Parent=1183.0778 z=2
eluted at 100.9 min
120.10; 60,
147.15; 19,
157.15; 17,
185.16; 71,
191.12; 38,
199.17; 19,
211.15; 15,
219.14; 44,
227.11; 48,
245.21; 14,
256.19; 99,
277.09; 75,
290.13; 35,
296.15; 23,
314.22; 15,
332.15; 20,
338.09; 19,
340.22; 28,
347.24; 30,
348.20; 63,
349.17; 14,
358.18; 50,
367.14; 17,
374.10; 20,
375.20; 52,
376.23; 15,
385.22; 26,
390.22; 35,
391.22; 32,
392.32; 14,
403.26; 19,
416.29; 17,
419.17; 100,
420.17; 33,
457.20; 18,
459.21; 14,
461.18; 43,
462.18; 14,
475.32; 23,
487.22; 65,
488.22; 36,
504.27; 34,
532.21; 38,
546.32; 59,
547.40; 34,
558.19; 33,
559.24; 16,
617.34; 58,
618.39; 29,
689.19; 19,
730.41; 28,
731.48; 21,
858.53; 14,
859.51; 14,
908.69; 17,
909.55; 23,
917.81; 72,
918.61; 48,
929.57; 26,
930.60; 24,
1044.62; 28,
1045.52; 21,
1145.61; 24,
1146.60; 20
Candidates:
#1 IAAFEPEMEAMTDAQLAAQTVK - confident, 99%
Modified residues: none | Formula: C102H165N25O35S2 | Calculated mass: 2364.1341 Da | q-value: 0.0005
What each peak is:
120.10	imm. F
147.15	y_1
157.15	a_2
185.16	b_2
256.19	b_3
347.24	y_3
375.20	a_4
385.22	b_4-18
403.26	b_4
475.32	y_4
504.27	a_5
532.21	b_5
546.32	y_5
617.34	y_6
618.39	y_6 isotope
730.41	y_7
858.53	y_8
929.57	y_9
1044.62	y_10
1045.52	y_10 isotope
1145.61	y_11
1146.60	y_11 isotope

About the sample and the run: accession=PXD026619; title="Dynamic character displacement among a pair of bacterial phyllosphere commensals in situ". Organisms in this study: Rhizobium sp. Leaf68 and Sphingomonas sp. Leaf257. The protease here was trypsin. Instrument = Orbitrap Fusion; fragmentation = HCD. Fragment masses are of low resolution, good to about 0.5 m/z.